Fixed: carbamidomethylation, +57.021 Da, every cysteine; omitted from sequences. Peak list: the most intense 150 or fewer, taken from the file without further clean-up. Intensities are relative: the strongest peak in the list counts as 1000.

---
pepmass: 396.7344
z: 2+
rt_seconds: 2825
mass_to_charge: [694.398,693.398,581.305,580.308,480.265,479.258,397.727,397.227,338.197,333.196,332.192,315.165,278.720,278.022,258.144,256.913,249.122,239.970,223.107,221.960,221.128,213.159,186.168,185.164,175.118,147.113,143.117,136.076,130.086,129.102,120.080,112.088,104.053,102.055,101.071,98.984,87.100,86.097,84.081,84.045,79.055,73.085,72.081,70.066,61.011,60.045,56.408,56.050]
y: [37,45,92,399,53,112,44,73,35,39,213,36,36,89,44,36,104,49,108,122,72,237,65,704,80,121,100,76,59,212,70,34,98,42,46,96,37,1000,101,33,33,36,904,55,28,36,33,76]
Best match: VLTFGQK
Reliability: 99%
Molecular formula: C37H61N9O10
Error: +0.1 ppm
Share of listed intensity explained: 77%
Bonds covered: 5 of 6
Protein's organism: Bacillus atrophaeus
Observed mass: 791.454 Da
Order not shown by the fragments: G5-Q6
Fragment matches: immonium L/I at 86.097 | immonium V at 72.081 | a2 at 185.164 | y5 at 580.308 | b2 at 213.159 | y3 at 332.192 | y1-H2O at 129.102 | y1 at 147.113 | y4 at 479.258 | internal-TF at 249.122 | immonium K-NH3 at 84.081 | internal-TF-CO at 221.128 | immonium F at 120.080 | a2 iso1 at 186.168 | y1-NH3 at 130.086 | y4 iso1 at 480.265 | immonium Q at 101.071 | y6 at 693.398 | y2-NH3 at 258.144 | y3 iso1 at 333.196 | y6 iso1 at 694.398 | immonium L/I iso1 at 87.100 | y3-NH3 at 315.165 | immonium V iso1 at 73.085 | y6-H2O^2 at 338.197 | immonium Q-NH3 at 84.045

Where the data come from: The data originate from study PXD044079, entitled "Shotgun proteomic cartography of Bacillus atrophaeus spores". The biological material was derived from Bacillus atrophaeus ATCC 9372. The protein sample was treated with trypsin for digestion. Instrument: Q Exactive HF.